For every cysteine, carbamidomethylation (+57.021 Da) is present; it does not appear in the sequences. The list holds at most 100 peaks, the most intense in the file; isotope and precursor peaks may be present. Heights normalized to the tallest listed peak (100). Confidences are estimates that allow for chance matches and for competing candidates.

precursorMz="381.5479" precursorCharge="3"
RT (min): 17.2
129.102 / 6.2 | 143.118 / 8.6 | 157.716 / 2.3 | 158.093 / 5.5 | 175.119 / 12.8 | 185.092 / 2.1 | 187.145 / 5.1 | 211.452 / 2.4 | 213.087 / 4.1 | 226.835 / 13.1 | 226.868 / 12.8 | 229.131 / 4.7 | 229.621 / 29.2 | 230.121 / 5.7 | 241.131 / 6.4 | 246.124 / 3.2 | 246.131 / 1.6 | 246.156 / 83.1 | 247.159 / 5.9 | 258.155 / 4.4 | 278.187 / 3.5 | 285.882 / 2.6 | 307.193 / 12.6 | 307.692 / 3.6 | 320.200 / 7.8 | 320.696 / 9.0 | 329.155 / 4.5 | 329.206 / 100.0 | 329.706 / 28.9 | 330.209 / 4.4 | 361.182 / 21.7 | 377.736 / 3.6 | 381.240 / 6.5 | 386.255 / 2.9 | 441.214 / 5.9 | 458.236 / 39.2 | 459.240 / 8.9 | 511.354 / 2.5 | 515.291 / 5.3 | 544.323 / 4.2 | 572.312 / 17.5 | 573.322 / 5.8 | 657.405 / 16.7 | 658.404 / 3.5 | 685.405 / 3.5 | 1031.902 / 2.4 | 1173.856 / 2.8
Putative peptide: TRKEGIPDAR (confidence 99%)
Modified residues: none
Chemical formula: C47H83N17O16
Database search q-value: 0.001
From protein: Complement C3 (C3, A0A9L0RG95)
Residues: 498-507
Order taken from the database: T1-R2
Matched peaks: y1 175.119, y2 246.156, y3 361.182, y4 458.236, y4++ 229.621, b2 258.155, b3 386.255, b4 515.291, b5 572.312, b6 685.405, y1-NH3 158.093, y2-NH3 229.131, y4-NH3 441.214, b2-NH3 241.131, a5 544.323, a6 657.405, internal PD-CO 185.092, internal PD 213.087, y4++ iso1 230.121, y2 iso1 247.159, y4 iso1 459.240, a6 iso1 658.404

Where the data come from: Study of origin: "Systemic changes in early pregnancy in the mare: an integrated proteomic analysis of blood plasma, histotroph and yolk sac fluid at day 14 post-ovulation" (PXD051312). Species: Equus caballus. The sample: health: non-pregnant; time: day 14 post-ovulation. Proteolytic enzyme: trypsin. The fragments were produced by HCD.